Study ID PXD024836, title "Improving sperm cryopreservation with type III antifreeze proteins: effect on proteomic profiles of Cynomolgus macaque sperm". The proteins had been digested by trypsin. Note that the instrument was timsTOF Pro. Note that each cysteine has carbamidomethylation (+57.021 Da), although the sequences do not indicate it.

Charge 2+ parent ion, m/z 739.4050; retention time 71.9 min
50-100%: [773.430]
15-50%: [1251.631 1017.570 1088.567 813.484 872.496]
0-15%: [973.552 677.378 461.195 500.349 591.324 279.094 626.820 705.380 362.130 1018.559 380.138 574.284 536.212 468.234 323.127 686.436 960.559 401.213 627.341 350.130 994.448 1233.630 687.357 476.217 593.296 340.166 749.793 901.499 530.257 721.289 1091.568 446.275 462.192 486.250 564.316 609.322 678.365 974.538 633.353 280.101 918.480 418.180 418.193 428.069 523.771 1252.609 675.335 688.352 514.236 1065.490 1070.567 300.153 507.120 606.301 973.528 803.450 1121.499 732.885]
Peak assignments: 446.275 y3 +WLK | 773.430 y6 +PVM | 872.496 y7 +V | 973.552 y8 +T | 1088.567 y9 +D | 1251.631 y10 +Y | 606.301 b5 | 705.380 b6 +V | 901.499 b8 +PV | 1070.567 y9-H2O | 1233.630 y10-H2O | 687.357 b6-H2O | 677.378 a6
Putative peptide: ILYDTVPVMWLK
How sure: 99%
Modified residues: none
Matched intensity: 40%
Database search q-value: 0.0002
Measured neutral mass: 1476.795 Da
Order not shown by the fragments: P7-V8, W10-K12